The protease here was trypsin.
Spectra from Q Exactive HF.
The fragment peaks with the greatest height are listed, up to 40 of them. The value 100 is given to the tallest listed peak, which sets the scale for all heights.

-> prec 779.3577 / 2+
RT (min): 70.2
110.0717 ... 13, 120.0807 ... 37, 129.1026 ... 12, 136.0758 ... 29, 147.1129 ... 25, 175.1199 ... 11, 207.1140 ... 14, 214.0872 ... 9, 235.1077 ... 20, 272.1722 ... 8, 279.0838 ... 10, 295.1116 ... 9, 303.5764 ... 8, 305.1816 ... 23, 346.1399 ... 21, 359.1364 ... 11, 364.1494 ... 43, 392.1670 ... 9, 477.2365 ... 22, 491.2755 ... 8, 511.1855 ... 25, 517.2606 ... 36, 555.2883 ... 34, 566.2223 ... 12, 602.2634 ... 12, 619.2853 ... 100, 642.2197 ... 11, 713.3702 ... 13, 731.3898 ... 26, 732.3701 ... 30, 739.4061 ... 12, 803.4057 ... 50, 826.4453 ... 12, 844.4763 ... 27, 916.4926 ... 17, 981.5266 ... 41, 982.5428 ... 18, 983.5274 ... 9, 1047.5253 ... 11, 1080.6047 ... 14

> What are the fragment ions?
mz,ion
619.2853,y5
803.4057,y7
364.1494,b3
120.0807,imm F
555.2883,y5-64
732.3701,y6
511.1855,b4
147.1129,y1
346.1399,b3-18
916.4926,y8
739.4061,y7-64
129.1026,y1-18
602.2634,y5-17
642.2197,b5
1047.5253,y9
359.1364,PNM(ox) internal
279.0838,M(ox)M internal
295.1116,FM(ox) internal
983.5274,y9-64
392.1670,M(ox)MI internal

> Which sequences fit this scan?
DTFM(ox)MIALPNM(ox)NK
Reliability: high
Also possible: nothing close